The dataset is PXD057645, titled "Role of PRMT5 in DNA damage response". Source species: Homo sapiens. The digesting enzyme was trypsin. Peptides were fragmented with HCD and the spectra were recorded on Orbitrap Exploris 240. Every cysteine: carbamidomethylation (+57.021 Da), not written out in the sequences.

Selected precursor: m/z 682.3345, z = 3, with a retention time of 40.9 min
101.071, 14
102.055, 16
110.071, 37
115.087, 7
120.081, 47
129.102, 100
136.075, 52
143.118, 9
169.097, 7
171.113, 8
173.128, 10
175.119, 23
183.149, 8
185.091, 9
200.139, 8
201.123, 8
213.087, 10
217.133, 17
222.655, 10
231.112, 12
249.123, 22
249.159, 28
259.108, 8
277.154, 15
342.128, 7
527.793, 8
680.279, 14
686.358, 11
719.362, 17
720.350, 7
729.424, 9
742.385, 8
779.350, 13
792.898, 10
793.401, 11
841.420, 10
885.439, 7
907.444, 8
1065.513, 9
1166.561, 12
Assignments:
175.119,y1
680.279,y6
779.350,y7
907.444,y8
1065.513,y10
1166.561,y11
719.362,y14(2+)
792.898,y15(2+)
841.420,y16(2+)
259.108,b2-H2O
102.055,a1
249.123,a2
120.081,imm. F
793.401,y15(2+) 13C
Peptide: EFSPFGTITSAKVMMEGGR
Estimated confidence: confident
Alternatives: none
Mods: none; Theoretical neutral mass: 2043.9758 Da; Share of listed intensity explained: 34%; Bond coverage: 9 of 18; From protein: Polyadenylate-binding protein 1 (PABPC1, P11940); Species: Homo sapiens